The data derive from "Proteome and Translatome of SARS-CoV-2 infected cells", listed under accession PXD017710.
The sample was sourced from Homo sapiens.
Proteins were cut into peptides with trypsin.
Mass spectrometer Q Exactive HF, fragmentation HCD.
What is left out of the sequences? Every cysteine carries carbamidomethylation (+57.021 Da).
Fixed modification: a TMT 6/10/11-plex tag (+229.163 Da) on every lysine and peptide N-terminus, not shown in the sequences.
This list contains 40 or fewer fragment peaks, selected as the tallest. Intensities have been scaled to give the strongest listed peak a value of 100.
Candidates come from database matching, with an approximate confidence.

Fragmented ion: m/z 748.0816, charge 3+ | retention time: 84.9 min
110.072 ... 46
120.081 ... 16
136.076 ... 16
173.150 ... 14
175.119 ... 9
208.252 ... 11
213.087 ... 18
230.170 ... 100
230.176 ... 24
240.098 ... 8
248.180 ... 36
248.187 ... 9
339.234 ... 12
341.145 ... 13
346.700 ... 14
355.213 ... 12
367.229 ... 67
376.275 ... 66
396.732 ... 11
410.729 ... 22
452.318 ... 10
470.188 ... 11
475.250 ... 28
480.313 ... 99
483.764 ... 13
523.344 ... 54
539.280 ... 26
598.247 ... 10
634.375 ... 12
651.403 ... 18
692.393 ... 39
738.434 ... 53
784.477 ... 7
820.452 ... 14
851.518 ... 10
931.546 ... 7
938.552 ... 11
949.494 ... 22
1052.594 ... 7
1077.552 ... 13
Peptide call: HLPDQEQLNSLSQFK
Posterior probability: 0.99
Chemical formula: C94[13C]8H162N24[15N]2O30 | Error: +3.1 ppm | Protein's organism: Homo sapiens
Peak identities: 376.28 is y(1), 523.34 is y(2), 651.40 is y(3), 738.43 is y(4), 851.52 is y(5), 938.55 is y(6), 1052.59 is y(7), 367.23 is b(1), 480.31 is b(2), 692.39 is b(4), 346.70 is b(4) 2+, 820.45 is b(5), 410.73 is b(5) 2+, 949.49 is b(6), 475.25 is b(6) 2+, 1077.55 is b(7), 539.28 is b(7) 2+, 634.38 is y(3)-NH3, 339.23 is a(1), 452.32 is a(2), 213.09 is internal-PD, 341.15 is internal-PDQ, 470.19 is internal-PDQE, 598.25 is internal-PDQEQ, 110.07 is Imm-H, 120.08 is Imm-F, 230.17 is cleaved tag